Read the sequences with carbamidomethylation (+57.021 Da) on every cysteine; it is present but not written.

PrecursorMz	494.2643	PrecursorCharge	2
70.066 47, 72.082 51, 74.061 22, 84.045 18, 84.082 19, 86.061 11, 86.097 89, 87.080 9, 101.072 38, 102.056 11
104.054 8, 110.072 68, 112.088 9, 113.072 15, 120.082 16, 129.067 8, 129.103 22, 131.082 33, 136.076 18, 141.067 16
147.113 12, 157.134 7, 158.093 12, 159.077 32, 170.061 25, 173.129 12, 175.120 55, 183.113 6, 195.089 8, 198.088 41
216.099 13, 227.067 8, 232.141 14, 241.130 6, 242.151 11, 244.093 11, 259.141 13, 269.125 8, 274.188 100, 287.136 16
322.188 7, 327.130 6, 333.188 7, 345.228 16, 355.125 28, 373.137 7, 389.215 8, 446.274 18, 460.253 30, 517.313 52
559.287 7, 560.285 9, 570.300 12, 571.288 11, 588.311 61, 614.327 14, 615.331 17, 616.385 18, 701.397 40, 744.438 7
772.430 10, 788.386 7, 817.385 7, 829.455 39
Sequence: GTGALQADVR (99%)
Molecular formula: C40H70N14O15 | Monoisotopic mass: 986.5145 Da | Mass error: -0.5 ppm | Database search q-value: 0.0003 | From protein: Large ATP-binding protein (SRIMR7_42550, A0ABY3ZFE2) | Position in protein: 93-102 | Taxon: Streptomyces rimosus | Precursor neutral mass: 986.514 Da
Matched peaks:
imm(V)	72.082
imm(T)	74.061
imm(Q-NH3)	84.045
imm(L/I)	86.097
imm(Q)	101.072
imm(R-NH3)	112.088
int GA	129.067
a2+	131.082
b2-H2O+	141.067
y1-NH3+	158.093
b2+	159.077
y1+	175.120
b3-H2O+	198.088
b3+	216.099
int LQ	242.151
a4+	259.141
b4-H2O+	269.125
y2+	274.188
b4+	287.136
y3+	389.215
y4+	460.253
y5-H2O+	570.300
y5-NH3+	571.288
y5+	588.311
y6+	701.397
y7+	772.430
y8+	829.455

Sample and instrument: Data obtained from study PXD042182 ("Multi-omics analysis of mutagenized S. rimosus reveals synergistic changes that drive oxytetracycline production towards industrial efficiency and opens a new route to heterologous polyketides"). The sample is from Streptomyces rimosus subsp. rimosus. Experimental condition: material: cells. The digesting enzyme was trypsin. Data were collected on Q Exactive HF. Where isotope peaks gave a fragment's charge, it was converted to its singly charged m/z.